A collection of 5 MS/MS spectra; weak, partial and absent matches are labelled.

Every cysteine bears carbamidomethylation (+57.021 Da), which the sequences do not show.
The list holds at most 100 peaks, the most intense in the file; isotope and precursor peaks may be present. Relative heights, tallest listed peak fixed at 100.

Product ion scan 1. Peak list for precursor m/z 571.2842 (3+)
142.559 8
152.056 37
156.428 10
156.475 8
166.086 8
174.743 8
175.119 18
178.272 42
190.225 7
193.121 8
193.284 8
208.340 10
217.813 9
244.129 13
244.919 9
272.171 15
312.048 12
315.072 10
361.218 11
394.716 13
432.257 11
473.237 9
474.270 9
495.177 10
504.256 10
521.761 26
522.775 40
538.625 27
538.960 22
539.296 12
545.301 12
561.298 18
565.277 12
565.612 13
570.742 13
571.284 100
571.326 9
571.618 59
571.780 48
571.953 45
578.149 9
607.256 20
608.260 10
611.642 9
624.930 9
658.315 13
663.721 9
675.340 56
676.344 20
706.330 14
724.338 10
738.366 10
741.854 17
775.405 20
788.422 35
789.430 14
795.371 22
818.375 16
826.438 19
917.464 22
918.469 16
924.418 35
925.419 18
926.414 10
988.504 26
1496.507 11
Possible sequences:
1. SRS(+79.97)LTVAELNEEKR: favoured
2. S(+79.97)RSLTVAELNEEKR: outside chance
Fragment annotation (top candidate): y(1) = 175.119; y(3) = 432.257; y(4) = 561.298; y(5) = 675.340; y(6) = 788.422; y(6)++ = 394.716; y(7) = 917.464; y(8) = 988.504; b(6) = 724.338; b(7) = 795.371; b(8) = 924.418; y(5)-NH3 = 658.315; b(5)-H2O = 607.256; b(6)-H2O = 706.330; b(8)-H3PO4 = 826.438; parent-H3PO4+++ = 538.625; parent-H2O+++ = 565.277; parent-NH3+++ = 565.612; parent+++ = 571.284; parent-H3PO4+++ iso1 = 538.960; parent-H3PO4+++ iso2 = 539.296; parent+++ iso1 = 571.618; parent+++ iso2 = 571.953; b(5)-H2O iso1 = 608.260; y(5) iso1 = 676.344; y(6) iso1 = 789.430; y(7) iso1 = 918.469; b(8) iso1 = 925.419; b(8) iso2 = 926.414

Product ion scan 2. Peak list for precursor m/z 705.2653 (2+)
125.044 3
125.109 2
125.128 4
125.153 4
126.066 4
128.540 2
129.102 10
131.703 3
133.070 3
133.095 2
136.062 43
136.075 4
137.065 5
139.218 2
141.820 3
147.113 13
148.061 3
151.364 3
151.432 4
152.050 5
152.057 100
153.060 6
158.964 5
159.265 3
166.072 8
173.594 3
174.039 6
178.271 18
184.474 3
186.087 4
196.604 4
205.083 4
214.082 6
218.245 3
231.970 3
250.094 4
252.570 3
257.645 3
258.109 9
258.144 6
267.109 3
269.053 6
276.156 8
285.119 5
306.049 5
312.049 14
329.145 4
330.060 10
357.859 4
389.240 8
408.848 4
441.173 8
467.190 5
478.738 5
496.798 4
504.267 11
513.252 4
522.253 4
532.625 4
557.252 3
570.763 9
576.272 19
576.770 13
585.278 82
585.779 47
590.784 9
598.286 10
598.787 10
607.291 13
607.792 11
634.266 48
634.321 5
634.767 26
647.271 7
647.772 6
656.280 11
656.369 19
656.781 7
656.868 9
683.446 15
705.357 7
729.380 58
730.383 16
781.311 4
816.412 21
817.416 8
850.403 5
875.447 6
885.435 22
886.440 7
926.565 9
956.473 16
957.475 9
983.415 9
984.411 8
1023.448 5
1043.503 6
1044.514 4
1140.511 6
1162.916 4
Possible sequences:
1. TS(+79.97)SAS(+79.97)SPQDLEK: favoured
2. T(+79.97)SSAS(+79.97)SPQDLEK: outside chance
Fragment annotation (top candidate): y(1) = 147.113; y(2) = 276.156; y(3) = 389.240; y(4) = 504.267; y(6) = 729.380; y(7) = 816.412; y(8) = 983.415; b(2) = 269.053; y(1)-H2O = 129.102; y(2)-H2O = 258.144; y(8)-H3PO4 = 885.435; y(9)-H3PO4 = 956.473; y(9)-H3PO4++ = 478.738; y(10)-H3PO4 = 1043.503; y(10)-H3PO4++ = 522.253; b(3)-H3PO4 = 258.109; b(4)-H3PO4 = 329.145; parent-H3PO4++ = 656.280; parent-H3PO4++ iso1 = 656.781; y(6) iso1 = 730.383; y(7) iso1 = 817.416; y(8)-H3PO4 iso1 = 886.440; y(9)-H3PO4 iso1 = 957.475; y(8) iso1 = 984.411; y(10)-H3PO4 iso1 = 1044.514

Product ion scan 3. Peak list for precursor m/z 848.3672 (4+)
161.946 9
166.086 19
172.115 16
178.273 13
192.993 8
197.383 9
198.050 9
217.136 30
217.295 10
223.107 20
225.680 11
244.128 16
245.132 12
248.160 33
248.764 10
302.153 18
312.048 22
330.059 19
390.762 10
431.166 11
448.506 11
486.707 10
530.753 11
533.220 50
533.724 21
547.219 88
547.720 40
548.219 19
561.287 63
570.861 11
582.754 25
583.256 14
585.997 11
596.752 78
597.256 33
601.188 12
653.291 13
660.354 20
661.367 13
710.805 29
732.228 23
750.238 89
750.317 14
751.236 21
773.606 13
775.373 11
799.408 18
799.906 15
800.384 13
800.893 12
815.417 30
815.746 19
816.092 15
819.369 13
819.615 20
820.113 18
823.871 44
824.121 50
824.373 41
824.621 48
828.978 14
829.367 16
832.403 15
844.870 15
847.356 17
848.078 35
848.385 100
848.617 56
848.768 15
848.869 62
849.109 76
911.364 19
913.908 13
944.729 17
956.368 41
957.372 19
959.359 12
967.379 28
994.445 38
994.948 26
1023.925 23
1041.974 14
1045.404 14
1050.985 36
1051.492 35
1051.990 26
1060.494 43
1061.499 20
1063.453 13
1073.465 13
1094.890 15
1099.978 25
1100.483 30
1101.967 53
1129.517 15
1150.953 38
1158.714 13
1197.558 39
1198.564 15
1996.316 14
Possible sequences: none found

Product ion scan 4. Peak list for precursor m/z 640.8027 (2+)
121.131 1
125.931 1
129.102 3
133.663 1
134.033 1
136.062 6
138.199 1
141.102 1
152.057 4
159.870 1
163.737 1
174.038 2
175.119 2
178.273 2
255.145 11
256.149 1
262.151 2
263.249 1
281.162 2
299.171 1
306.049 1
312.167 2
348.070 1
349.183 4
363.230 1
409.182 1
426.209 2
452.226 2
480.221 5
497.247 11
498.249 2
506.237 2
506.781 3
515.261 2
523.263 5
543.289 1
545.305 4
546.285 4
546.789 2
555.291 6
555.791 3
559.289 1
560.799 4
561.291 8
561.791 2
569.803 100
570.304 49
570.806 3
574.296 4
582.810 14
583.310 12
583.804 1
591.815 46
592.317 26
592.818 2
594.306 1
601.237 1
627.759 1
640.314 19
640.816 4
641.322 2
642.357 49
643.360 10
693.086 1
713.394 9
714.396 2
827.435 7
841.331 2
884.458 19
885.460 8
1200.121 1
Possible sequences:
1. T(+79.97)SKGNAPPVSSR: uncertain
2. TS(+79.97)KGNAPPVSSR: uncertain
Fragment annotation (top candidate): y(1) = 175.119; y(2) = 262.151; y(3) = 349.183; y(5) = 545.305; y(7) = 713.394; y(8) = 827.435; y(9) = 884.458; y(10)++ = 506.781; b(3)-H3PO4 = 299.171; parent-H3PO4++ = 591.815; parent-H3PO4++ iso1 = 592.317; parent-H3PO4++ iso2 = 592.818; y(7) iso1 = 714.396; y(9) iso1 = 885.460

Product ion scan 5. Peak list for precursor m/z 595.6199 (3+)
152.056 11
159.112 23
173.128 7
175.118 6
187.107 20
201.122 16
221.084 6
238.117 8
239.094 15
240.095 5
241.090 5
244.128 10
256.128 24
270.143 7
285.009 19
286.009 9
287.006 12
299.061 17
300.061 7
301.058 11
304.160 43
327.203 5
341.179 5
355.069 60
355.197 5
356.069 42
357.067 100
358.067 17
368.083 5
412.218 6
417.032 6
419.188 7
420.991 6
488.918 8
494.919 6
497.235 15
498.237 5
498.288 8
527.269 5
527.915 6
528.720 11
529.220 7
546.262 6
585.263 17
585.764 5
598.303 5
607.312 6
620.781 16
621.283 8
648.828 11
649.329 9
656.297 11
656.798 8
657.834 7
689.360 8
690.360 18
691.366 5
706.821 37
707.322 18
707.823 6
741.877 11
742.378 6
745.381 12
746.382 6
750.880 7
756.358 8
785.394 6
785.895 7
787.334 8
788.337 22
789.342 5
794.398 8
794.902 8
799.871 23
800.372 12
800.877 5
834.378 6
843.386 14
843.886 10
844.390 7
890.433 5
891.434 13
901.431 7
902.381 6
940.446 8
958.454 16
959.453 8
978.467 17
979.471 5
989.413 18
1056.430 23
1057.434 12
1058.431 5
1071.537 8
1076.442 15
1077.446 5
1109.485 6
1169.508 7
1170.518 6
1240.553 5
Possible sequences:
1. VSSVTAAIGSS(+79.97)PTKDER: probable
2. VSSVTAAIGS(+79.97)SPTKDER: outside chance
Modifications: phosphorylation on S11
Bonds covered: 12 of 16
Fragment annotation (top candidate): y(1) = 175.118; y(2) = 304.160; y(3) = 419.188; y(6) = 745.381; y(9) = 1056.430; y(9)++ = 528.720; y(10) = 1169.508; y(10)++ = 585.263; y(11) = 1240.553; y(11)++ = 620.781; y(12)++ = 656.297; y(13)++ = 706.821; y(14)++ = 756.358; y(15)++ = 799.871; y(16)++ = 843.386; b(2) = 187.107; y(8)-H3PO4 = 901.431; y(9)-H3PO4 = 958.454; y(10)-H3PO4 = 1071.537; y(12)-H3PO4++ = 607.312; y(13)-H3PO4++ = 657.834; y(15)-H3PO4++ = 750.880; y(16)-H3PO4++ = 794.398; y(16)-H2O++ = 834.378; b(3)-H2O = 256.128; b(4)-H2O = 355.197; a(2) = 159.112; int TAA = 244.128; int PTK = 327.203; y(9)++ iso1 = 529.220; y(10)++ iso1 = 585.764; y(11)++ iso1 = 621.283; y(12)++ iso1 = 656.798; y(13)++ iso1 = 707.322; y(13)++ iso2 = 707.823; y(6) iso1 = 746.382; y(16)-H3PO4++ iso1 = 794.902; y(15)++ iso1 = 800.372; y(15)++ iso2 = 800.877; y(16)++ iso1 = 843.886; y(16)++ iso2 = 844.390; y(9)-H3PO4 iso1 = 959.453; y(9) iso1 = 1057.434; y(9) iso2 = 1058.431; y(10) iso1 = 1170.518

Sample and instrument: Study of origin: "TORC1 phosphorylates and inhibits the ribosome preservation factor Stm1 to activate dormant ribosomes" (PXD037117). Organisms in this study: Saccharomyces cerevisiae and Homo sapiens. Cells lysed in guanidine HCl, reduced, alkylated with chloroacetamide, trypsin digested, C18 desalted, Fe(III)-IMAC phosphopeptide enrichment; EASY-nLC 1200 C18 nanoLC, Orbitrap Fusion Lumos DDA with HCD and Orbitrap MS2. Instrument = Orbitrap Fusion Lumos.